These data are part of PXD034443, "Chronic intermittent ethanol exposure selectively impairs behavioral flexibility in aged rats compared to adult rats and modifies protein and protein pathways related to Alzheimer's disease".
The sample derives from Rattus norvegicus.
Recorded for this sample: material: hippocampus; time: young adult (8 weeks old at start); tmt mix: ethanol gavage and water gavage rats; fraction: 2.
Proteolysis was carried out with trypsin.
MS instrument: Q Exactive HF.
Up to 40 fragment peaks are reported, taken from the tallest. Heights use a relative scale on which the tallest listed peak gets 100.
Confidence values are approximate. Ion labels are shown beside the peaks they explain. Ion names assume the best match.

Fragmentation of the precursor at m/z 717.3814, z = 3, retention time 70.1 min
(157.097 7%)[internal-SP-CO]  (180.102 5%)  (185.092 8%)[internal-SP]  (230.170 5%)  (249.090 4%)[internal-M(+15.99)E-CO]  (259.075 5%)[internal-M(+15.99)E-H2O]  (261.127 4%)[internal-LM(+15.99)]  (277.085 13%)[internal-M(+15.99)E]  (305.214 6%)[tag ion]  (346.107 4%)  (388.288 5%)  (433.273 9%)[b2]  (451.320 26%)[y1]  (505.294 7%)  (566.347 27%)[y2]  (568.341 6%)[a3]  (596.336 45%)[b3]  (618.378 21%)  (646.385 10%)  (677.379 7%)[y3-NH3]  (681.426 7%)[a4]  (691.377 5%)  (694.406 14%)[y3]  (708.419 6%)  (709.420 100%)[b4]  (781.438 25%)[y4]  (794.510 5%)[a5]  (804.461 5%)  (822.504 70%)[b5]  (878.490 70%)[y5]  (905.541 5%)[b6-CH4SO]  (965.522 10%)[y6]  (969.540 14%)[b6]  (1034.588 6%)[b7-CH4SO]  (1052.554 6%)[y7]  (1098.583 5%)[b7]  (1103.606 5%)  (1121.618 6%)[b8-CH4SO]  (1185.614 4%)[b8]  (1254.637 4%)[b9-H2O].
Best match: (+304.21)-GAYLLM(+15.99)ESSPSQDK(+304.21)
Chance of being right: 99%
Modifications: a TMTpro tag on the N-terminus, oxidation on M6 and a TMTpro tag on K14
Elemental formula: C81[13C]14H154N18[15N]4O31S
Calculated mass: 2149.1222 Da
Precursor error: +0.1 ppm
Explained intensity: 87%
Bonds covered: 12 of 13
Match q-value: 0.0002
Protein's organism: Rattus norvegicus
Precursor neutral mass: 2149.122 Da